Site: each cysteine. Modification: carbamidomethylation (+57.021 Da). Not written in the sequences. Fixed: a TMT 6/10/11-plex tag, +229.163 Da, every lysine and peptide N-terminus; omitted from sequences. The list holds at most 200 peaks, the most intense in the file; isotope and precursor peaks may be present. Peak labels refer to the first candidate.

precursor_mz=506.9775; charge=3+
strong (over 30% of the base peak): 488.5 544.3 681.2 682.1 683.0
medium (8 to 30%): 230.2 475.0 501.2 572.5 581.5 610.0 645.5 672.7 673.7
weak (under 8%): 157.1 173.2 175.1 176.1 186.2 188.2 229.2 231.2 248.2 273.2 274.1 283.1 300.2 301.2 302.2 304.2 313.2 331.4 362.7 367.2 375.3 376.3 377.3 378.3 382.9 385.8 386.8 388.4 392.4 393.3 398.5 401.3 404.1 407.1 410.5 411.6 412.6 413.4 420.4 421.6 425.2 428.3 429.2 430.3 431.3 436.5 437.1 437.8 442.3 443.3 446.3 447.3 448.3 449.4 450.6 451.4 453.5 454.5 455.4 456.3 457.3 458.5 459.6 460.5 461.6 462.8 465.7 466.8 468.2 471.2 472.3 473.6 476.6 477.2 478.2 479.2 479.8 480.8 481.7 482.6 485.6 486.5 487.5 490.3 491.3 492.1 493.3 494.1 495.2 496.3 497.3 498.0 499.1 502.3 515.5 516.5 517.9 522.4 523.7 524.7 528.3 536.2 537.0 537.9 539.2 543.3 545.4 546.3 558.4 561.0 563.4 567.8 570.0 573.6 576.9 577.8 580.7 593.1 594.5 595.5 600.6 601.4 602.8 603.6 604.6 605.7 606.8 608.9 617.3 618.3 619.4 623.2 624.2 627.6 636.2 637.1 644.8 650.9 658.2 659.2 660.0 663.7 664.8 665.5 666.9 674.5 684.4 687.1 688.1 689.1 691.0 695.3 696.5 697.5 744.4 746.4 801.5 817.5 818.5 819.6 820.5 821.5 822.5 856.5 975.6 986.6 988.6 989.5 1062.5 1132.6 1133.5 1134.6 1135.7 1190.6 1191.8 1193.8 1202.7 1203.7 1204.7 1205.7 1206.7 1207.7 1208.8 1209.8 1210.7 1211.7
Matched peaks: 301.2 -> b1+, 376.3 -> y1+, 377.3 -> y1+ isotope, 429.2 -> b2+, 430.3 -> b2+ isotope, 451.4 -> b4++, 488.5 -> y4++, 490.3 -> y2+, 501.2 -> parent-H2O+++, 537.0 -> y5-H2O++, 544.3 -> b3+, 545.4 -> b3+ isotope, 572.5 -> b6++, 610.0 -> y6++, 618.3 -> y3+, 619.4 -> y3+ isotope
Leading candidate: AQDKQNK, 99%
Modifications: only the fixed ones
Molecular formula: C57[13C]12H118N15[15N]3O19
Mass error: -1.8 ppm
Intensity explained: 31%
Bond coverage: 6 of 6
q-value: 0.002
Protein's organism: Rattus norvegicus
Measured neutral mass: 1517.911 Da
Specificity: one end was not made by the enzyme

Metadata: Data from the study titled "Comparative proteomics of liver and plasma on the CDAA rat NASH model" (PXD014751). The sample was taken from Rattus norvegicus. Peptides were produced with trypsin as the protease. Fragmentation by CID; spectra measured on Orbitrap Fusion Lumos. Fragment masses are of low resolution, good to about 0.5 m/z.